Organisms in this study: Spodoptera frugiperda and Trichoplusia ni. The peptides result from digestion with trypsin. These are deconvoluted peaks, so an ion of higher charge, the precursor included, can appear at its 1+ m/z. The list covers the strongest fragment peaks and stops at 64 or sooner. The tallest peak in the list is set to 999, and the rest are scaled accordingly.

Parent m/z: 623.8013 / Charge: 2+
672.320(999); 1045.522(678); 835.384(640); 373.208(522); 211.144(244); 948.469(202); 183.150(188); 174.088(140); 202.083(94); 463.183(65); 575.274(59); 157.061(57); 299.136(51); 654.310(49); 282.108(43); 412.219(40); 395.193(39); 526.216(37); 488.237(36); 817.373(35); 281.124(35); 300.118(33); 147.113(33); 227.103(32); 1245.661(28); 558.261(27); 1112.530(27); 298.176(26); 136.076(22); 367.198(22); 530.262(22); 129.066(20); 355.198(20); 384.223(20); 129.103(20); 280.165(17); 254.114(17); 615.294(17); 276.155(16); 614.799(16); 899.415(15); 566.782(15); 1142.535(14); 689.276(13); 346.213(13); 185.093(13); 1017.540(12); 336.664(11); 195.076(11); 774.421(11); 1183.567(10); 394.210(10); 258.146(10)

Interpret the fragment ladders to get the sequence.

The precursor appears at m/z 623.8013 with charge 2+; its neutral mass is 1245.588 Da.

The y ions, taken from the C-terminus, build up from water plus a proton (19.018):
y1 147.113: +128.095 = K
y2 276.155: +129.042 = E
y3 373.208: +97.053 = P
y4 488.237: +115.029 = D
y6 672.320: +184.083 = tentatively P + S, order unknown
y7 835.384: +163.064 = Y
y8 948.469: +113.085 = L/I
y9 1045.522: +97.053 = P
Interval from the last y ion to the full peptide (MH+): 201.07 = tentatively N + S, order unknown

Reading the b ions from the N-terminus, with a proton (1.007) as the start:
b2 202.083: +201.076 = tentatively N + S, order unknown
b3 299.136: +97.053 = P
b4 412.219: +113.083 = L/I

Sequence with mass gaps: <gap 201.076>PLY<gap 184.083>DPEK. Read L as L or I.

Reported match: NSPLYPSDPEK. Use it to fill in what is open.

NS accounts for the 201.076 gap (calc. 201.075).
PS accounts for the 184.083 gap (calc. 184.085).
The whole peptide comes to 1245.588 Da, against 1245.588 measured.

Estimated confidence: confident, 99%
Interpreted peaks:
y1 147.113
y2 276.155
y3 373.208
y4 488.237
y6 672.320
y6++ 336.664
y7 835.384
y8 948.469
y9 1045.522
y10++ 566.782
b2 202.083
b3 299.136
b4 412.219
y1-H2O 129.103
y2-H2O 258.146
y3-H2O 355.198
y6-H2O 654.310
y7-H2O 817.373
b3-H2O 281.124
b3-NH3 282.108
b4-H2O 394.210
b4-NH3 395.193
b5-NH3 558.261
a2 174.088
a4 384.223
p-H2O++ 614.799
p-NH3++ 615.294
internal PL-CO 183.150
internal SP 185.093
internal PL 211.144
internal PE 227.103
internal SPL-H2O 280.165
internal SPL 298.176
internal PSD 300.118
internal YPSD 463.183
internal PSDPE 526.216
immonium Y 136.076